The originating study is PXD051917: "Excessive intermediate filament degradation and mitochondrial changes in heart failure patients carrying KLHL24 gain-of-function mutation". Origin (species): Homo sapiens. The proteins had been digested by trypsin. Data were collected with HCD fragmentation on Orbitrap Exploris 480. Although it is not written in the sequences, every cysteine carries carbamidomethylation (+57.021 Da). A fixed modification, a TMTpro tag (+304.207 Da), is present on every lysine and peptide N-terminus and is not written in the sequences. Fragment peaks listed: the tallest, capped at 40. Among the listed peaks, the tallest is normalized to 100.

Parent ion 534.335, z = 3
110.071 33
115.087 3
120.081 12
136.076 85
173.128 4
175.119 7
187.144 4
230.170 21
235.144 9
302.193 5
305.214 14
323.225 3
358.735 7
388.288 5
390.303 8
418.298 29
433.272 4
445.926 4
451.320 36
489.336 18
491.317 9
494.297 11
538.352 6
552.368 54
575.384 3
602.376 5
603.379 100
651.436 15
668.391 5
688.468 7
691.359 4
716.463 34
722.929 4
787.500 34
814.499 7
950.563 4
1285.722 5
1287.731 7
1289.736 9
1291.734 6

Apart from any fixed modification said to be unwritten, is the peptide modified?
None to report.

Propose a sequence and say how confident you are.
IANLAYVTK
Estimated confidence: secure, 99%

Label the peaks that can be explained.
451.320 → y1
552.368 → y2
651.436 → y3
814.499 → y4
418.298 → b1
489.336 → b2
603.379 → b3
716.463 → b4
787.500 → b5
950.563 → b6
390.303 → a1
575.384 → a3
688.468 → a4
136.076 → imm(Y)
305.214 → tag ion

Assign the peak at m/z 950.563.
The ion b6 accounts for m/z 950.563: the first 6 residues (IANLAY), charge 1+.

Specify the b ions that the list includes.
b1, b2, b3, b4, b5 and b6.

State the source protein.
Helicase MOV-10 (MOV10, Q9HCE1), residues 63 to 71.